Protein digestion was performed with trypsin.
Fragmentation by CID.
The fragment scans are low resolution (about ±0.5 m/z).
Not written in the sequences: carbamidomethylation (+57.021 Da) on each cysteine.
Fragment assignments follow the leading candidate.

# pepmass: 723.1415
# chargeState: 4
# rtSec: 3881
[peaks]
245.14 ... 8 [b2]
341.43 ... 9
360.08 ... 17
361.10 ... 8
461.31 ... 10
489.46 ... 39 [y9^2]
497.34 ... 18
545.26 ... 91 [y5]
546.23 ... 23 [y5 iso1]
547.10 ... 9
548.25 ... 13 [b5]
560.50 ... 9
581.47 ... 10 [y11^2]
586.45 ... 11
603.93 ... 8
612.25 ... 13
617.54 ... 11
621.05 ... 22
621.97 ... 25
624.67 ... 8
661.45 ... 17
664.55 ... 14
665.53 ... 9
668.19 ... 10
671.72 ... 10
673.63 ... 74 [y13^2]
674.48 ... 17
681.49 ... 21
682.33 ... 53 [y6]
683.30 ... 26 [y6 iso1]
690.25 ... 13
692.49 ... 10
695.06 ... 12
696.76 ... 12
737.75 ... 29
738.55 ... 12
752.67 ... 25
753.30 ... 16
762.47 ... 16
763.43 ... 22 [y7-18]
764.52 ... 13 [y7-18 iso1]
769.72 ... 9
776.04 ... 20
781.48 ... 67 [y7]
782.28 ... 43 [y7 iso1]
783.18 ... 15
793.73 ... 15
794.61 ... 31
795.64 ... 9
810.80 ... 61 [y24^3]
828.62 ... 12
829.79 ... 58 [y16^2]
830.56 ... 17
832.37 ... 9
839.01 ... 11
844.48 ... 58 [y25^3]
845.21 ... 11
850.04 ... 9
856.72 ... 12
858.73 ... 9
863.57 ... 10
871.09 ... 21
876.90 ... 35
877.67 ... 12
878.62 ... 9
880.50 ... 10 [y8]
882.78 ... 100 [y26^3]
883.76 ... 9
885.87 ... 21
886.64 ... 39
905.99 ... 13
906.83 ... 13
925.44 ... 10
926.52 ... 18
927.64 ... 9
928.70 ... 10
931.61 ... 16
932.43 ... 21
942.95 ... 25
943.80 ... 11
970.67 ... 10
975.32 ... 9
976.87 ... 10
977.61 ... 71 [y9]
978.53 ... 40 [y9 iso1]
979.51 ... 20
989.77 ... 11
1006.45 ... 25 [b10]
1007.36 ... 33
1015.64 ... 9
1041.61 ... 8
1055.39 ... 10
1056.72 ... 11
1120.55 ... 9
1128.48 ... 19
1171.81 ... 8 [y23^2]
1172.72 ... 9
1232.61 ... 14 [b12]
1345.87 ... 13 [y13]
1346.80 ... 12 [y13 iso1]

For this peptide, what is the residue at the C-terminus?
Arginine, R.

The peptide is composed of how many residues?
It contains 28 residues.

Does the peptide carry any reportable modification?
No, nothing to report.

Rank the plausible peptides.
1) PFDTSSGSVQLIAIKPSALPVVHPASDR (99%)

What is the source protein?
RIKEN cDNA D430041D05 gene (D430041D05Rik, A0A2R8VKG2, Mus musculus), residues 1603 to 1630 (shared; other genes: 3).

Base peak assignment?
The m/z 882.78 peak is y26^3, meaning the last 26 residues (DTSSGSVQLIAIKPSALPVVHPASDR), charge 3+.

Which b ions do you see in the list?
b2, b5, b10 and b12.

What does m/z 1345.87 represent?
Peak m/z 1345.87 -> y13: the last 13 residues (PSALPVVHPASDR), charge 1+.